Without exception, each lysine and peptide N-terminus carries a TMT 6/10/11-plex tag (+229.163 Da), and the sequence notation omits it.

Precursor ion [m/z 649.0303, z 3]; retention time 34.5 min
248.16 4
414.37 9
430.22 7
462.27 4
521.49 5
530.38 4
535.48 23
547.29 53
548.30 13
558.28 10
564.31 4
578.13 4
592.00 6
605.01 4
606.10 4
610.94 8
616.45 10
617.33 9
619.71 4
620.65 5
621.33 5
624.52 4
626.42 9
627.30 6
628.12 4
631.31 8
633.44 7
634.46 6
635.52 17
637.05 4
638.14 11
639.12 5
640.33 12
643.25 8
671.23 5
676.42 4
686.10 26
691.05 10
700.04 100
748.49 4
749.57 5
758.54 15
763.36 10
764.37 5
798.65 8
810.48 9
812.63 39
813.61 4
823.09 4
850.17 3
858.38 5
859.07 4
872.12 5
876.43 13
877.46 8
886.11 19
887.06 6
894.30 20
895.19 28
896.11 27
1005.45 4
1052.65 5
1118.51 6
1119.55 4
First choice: AEQLRLELSEPQFR, 0.99
Modifications: only the fixed ones
Molecular formula: C83[13C]4H142N23[15N]O26
Intensity explained: 61%
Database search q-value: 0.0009
Protein's organism: Homo sapiens
Stretches of unproven order: none
Peak assignments:
248.16 4 ?
414.37 9 b5 2+
430.22 7 b2
462.27 4 ?
521.49 5 ?
530.38 4 ?
535.48 23 b7 2+
547.29 53 y4
548.30 13 y4 isotope
558.28 10 b3
564.31 4 ?
578.13 4 ?
592.00 6 b8 2+
605.01 4 ?
606.10 4 ?
610.94 8 ?
616.45 10 ?
617.33 9 ?
619.71 4 ?
620.65 5 ?
621.33 5 ?
624.52 4 ?
626.42 9 b9-H2O 2+
627.30 6 ?
628.12 4 ?
631.31 8 ?
633.44 7 ?
634.46 6 ?
635.52 17 b9 2+
637.05 4 ?
638.14 11 y10 2+
639.12 5 ?
640.33 12 ?
643.25 8 p-H2O 3+
671.23 5 b4
676.42 4 y5
686.10 26 ?
691.05 10 b10-H2O 2+
700.04 100 b10 2+
748.49 4 b11 2+
749.57 5 ?
758.54 15 y12 2+
763.36 10 y6
764.37 5 y6 isotope
798.65 8 ?
810.48 9 b5-NH3
812.63 39 b12 2+
813.61 4 ?
823.09 4 y13 2+
850.17 3 ?
858.38 5 ?
859.07 4 ?
872.12 5 ?
876.43 13 y7
877.46 8 y7 isotope
886.11 19 b13 2+
887.06 6 ?
894.30 20 ?
895.19 28 ?
896.11 27 ?
1005.45 4 y8
1052.65 5 ?
1118.51 6 y9
1119.55 4 y9 isotope

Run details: The sample derives from Homo sapiens. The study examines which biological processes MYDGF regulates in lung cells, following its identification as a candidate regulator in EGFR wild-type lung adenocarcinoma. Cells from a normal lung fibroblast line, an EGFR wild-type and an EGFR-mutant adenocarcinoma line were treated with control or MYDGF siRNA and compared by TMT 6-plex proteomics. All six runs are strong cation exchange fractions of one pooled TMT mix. Proteins were cut into peptides with trypsin. Fragmentation by CID; spectra measured on Orbitrap Fusion Lumos. Fragments were measured at unit resolution, so match them within 0.5 m/z.